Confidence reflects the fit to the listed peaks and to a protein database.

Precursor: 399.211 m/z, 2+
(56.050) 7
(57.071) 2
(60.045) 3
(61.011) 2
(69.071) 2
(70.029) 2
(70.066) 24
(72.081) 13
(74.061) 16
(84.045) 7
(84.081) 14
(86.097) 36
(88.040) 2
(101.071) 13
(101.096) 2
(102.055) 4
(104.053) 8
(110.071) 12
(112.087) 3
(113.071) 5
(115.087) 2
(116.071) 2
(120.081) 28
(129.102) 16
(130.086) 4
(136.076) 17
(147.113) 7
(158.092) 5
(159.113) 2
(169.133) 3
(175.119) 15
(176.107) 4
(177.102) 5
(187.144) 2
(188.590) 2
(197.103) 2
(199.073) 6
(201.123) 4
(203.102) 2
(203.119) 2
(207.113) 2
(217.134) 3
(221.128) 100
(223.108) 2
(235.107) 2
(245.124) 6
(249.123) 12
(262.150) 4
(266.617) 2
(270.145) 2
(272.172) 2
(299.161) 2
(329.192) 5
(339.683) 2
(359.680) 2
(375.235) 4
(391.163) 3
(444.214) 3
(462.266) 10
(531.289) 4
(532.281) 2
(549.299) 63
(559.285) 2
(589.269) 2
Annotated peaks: 60.05 imm(S), 74.06 a1, 86.10 imm(L/I), 112.09 imm(R-NH3), 120.08 imm(F), 158.09 y1-NH3, 175.12 y1, 201.12 int(SI), 207.11 int(FS-CO), 221.13 a2, 235.11 int(FS), 245.12 y2-NH3, 249.12 b2, 262.15 y2, 339.68 y6-H2O(2+), 375.24 y3, 462.27 y4, 531.29 y5-H2O, 549.30 y5
Suggested sequence: TFSSISR
Confidence in the match: 99%
Competing matches: nothing close
Modifications: none; Share of listed intensity explained: 59%; Bonds covered: 5 of 6; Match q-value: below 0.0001; Stretches of unproven order: T1-F2

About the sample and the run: The study's record names Homo sapiens and Mus musculus. Digestion of the proteins employed trypsin. Which instrument? Q Exactive.